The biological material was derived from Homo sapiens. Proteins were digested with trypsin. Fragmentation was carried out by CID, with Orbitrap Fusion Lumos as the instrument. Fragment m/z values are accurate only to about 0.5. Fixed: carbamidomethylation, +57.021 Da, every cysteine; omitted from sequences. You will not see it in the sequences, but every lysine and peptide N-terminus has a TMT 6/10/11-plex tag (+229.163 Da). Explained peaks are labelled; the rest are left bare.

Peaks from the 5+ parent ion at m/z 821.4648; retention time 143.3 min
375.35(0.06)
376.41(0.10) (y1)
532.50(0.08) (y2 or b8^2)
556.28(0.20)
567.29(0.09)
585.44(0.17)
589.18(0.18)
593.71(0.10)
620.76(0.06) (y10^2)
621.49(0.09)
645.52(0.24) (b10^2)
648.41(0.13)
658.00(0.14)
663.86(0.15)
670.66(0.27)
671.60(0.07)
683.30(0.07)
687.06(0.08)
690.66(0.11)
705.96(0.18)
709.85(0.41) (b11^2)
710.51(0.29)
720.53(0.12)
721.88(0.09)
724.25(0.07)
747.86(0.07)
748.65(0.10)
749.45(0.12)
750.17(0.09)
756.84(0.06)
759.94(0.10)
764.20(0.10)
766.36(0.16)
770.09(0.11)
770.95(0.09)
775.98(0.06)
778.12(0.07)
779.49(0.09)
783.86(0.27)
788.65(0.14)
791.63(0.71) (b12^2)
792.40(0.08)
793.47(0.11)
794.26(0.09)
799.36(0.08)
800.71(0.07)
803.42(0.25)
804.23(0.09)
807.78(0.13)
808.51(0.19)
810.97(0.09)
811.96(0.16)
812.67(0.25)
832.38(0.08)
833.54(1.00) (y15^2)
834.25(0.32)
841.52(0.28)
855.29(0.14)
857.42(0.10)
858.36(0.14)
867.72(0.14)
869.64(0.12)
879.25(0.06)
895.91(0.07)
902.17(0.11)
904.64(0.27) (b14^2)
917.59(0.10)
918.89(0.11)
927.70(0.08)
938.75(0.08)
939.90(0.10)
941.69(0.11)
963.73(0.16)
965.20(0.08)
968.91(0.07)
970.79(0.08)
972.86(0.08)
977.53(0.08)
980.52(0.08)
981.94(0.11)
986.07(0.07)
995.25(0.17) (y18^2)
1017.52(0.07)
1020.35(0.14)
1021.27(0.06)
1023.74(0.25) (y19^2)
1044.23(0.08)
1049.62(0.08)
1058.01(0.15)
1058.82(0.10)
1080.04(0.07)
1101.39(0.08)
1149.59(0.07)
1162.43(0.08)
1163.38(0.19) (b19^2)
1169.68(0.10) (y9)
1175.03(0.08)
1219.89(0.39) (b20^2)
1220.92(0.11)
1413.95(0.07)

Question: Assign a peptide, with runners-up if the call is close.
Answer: LLHINATALLEYPEYSGPLLPASAVAPGPSALDRK
Estimated confidence: secure, 99%